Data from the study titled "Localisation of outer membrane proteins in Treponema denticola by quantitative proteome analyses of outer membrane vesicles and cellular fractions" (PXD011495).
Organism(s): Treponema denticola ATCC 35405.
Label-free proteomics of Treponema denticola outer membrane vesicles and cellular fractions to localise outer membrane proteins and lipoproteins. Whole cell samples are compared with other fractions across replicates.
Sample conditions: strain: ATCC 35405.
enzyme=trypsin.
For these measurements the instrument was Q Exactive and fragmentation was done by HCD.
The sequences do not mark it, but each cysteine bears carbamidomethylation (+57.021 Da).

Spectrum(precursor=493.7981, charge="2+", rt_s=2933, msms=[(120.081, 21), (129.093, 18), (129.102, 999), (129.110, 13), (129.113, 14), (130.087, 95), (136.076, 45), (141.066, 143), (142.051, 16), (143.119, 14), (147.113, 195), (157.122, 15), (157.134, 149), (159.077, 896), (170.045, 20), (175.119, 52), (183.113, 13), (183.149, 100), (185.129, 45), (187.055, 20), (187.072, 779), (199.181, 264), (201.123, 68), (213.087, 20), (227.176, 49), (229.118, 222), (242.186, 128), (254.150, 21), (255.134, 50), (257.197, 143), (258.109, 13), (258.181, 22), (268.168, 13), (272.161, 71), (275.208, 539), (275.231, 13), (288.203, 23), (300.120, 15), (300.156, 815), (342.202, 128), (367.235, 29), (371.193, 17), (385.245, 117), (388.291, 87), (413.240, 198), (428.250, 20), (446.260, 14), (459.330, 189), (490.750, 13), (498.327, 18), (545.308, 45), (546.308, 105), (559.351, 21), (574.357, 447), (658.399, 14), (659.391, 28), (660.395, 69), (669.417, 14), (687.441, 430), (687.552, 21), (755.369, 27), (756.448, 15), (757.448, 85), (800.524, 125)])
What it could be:
1. DALIDAIKK 99%
Modifications: none; Chemical formula: C44H79N11O14; Share of listed intensity explained: 86%; Protein match: 5'-nucleotidase family protein (TDE_2257, Q73KG1); Observed mass: 985.582 Da; Residues whose order the peaks leave open: D1-A2
Labelled peaks: 147.113: y1 +K, 275.208: y2 +K, 388.291: y3 +I, 459.330: y4 +A, 574.357: y5 +D, 687.441: y6 +I, 800.524: y7 +L, 187.072: b2 +DA, 300.156: b3 +L, 413.240: b4 +I, 129.102: y1-18, 130.087: y1-17, 257.197: y2-18, 258.181: y2-17, 159.077: a2, 272.161: a3, 385.245: a4, 157.134: internal AL-28, 185.129: internal AL, 199.181: internal LI-28, 201.123: internal ID-28, 227.176: internal LI, 229.118: internal ID, 242.186: internal IK, 342.202: internal LID, 428.250: internal DAIK